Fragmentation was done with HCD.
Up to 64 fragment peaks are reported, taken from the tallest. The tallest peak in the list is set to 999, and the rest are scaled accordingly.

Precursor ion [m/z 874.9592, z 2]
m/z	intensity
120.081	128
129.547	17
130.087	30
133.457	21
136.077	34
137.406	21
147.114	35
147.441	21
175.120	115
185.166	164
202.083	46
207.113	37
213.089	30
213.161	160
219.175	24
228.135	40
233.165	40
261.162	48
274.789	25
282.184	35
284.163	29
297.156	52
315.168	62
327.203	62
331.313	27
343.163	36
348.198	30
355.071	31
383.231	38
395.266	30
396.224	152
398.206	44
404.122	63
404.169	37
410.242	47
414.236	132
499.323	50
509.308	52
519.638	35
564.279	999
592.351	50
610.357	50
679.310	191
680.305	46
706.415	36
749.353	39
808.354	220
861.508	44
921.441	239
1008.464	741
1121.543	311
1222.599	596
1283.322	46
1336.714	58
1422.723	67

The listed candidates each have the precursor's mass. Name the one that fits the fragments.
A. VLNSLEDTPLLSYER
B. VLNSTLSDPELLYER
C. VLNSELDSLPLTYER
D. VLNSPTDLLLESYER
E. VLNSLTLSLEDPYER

Option E: VLNSLTLSLEDPYER. The b and y ion matches total 6 for A, 6 for B, 5 for C, 5 for D and 12 for E.

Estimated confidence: confident, 99%
Marked peaks:
- 175.120: y1+
- 564.279: y4+
- 679.310: y5+
- 808.354: y6+
- 921.441: y7+
- 1008.464: y8+
- 1121.543: y9+
- 1222.599: y10+
- 1422.723: y12+
- 213.161: b2+
- 327.203: b3+
- 414.236: b4+
- 396.224: b4-H2O+
- 509.308: b5-H2O+
- 610.357: b6-H2O+
- 185.166: a2+
- 202.083: internal NS
- 213.089: internal DP
- 228.135: internal LN
- 297.156: internal LNS-H2O
- 315.168: internal LNS
- 136.077: Y immonium